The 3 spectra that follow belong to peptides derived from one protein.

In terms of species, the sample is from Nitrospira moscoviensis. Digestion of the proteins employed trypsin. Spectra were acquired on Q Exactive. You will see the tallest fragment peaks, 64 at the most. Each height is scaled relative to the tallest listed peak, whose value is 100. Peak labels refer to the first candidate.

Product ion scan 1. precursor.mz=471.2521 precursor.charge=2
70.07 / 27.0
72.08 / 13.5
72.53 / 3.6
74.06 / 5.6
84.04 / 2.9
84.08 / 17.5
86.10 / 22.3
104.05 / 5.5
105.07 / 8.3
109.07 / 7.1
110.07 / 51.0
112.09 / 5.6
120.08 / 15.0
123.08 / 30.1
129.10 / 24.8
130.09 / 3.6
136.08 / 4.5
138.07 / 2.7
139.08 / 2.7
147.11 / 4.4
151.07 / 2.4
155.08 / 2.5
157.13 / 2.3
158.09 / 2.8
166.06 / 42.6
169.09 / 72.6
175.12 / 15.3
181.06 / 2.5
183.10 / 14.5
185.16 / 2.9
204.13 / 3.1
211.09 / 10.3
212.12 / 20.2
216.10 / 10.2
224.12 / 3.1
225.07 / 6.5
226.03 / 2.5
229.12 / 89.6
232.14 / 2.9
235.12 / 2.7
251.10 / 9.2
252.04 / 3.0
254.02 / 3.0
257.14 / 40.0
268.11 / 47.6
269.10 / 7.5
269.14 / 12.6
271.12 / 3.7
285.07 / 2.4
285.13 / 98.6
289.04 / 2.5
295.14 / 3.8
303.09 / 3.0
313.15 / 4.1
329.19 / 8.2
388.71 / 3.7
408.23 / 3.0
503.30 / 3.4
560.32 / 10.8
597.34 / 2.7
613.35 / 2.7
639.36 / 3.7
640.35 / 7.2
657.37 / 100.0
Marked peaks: y1 (175.12); y2 (232.14); y5 (503.30); y6 (560.32); y7 (657.37); y7(2+) (329.19); b2 (285.13); y1-NH3 (158.09); y7-H2O (639.36); y7-NH3 (640.35); y8-H2O(2+) (388.71); a2 (257.14); int(PG) (155.08); int(GGT) (216.10); int(HP) (235.12); int(PGGT) (313.15); immonium P (70.07); immonium T (74.06); immonium L/I (86.10); immonium H (110.07); immonium R-NH3 (112.09); immonium F (120.08)
Rank 1: FHPGGTLGR 99%

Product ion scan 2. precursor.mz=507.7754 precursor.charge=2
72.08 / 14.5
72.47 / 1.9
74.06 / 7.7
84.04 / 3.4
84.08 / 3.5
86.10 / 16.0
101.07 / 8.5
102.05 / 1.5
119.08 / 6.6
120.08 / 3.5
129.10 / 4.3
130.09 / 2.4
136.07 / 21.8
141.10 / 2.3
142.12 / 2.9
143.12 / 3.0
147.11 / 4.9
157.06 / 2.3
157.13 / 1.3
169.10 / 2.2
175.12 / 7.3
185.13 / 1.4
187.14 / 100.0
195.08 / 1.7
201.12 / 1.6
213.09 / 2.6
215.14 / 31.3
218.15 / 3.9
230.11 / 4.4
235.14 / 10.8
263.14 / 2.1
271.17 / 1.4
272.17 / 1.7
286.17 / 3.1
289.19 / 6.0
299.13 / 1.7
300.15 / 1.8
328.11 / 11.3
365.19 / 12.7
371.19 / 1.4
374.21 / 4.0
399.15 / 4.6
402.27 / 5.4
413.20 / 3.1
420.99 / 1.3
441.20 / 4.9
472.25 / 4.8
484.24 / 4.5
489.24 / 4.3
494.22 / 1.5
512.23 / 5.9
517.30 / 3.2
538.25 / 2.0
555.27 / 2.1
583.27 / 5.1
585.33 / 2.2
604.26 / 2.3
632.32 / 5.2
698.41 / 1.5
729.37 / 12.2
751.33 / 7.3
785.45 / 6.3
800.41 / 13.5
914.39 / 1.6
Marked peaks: y1 (147.11); y2 (218.15); y3 (289.19); y4 (402.27); y5 (517.30); y6 (632.32); y7 (729.37); y7(2+) (365.19); y8 (800.41); b2 (215.14); b3 (286.17); y1-H2O (129.10); y1-NH3 (130.09); y2-NH3 (201.12); y3-H2O (271.17); a1 (74.06); a2 (187.14); int(AP-CO) (141.10); int(IA-CO) (157.13); int(AP) (169.10); int(IA) (185.13); int(PD) (213.09); int(DLA) (300.15); int(PDD) (328.11); int(DLAA) (371.19); int(APDD) (399.15); int(PDDL) (441.20); int(PDDLA) (512.23); int(PDDLAA) (583.27); immonium K-NH3 (84.08); immonium L/I (86.10)
Rank 1: TIAPDDLAAK 99%
Probable co-eluting peptide: VYFDDAQR [z=2] - y1 (175.12); b2 (263.14); y3 (374.21); y4 (489.24); y5 (604.26); y6 (751.33)

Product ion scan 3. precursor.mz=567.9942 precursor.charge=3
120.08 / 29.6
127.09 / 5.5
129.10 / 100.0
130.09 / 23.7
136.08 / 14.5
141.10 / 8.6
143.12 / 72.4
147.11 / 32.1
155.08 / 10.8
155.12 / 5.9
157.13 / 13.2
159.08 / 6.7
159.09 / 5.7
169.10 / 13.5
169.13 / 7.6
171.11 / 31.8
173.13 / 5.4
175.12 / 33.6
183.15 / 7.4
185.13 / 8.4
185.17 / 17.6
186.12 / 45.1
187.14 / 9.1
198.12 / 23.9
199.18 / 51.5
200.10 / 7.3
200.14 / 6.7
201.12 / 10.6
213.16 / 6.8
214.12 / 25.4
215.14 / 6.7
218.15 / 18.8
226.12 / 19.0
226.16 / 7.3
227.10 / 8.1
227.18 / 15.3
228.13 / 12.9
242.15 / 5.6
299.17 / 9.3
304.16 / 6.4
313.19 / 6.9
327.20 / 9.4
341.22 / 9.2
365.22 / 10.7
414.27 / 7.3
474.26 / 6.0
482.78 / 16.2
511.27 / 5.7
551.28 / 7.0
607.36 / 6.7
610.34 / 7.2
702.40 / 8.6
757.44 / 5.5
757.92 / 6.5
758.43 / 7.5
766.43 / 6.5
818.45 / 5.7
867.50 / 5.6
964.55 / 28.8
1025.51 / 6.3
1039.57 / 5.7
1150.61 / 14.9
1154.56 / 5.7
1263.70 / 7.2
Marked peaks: y1 (147.11); y2 (218.15); y3 (365.22); y5 (607.36); y10(2+) (610.34); y12(2+) (702.40); y13(2+) (766.43); b2 (171.11); b3 (299.17); y1-H2O (129.10); y1-NH3 (130.09); y2-H2O (200.14); y2-NH3 (201.12); y13-H2O(2+) (757.44); y13-NH3(2+) (757.92); a2 (143.12); int(QAL) (313.19); immonium F (120.08); y13-NH3(2+) 13C (758.43)
Rank 1: AVQALIDRLDNKFAK 99%

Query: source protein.
D-arabinose 5-phosphate isomerase (kdsD, A0A0K2GFH1).

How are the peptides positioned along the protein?
AVQALIDRLDNKFAK (39-53), FHPGGTLGR (205-213), TIAPDDLAAK (296-305).

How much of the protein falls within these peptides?
34 of the 342 residues, or 10%.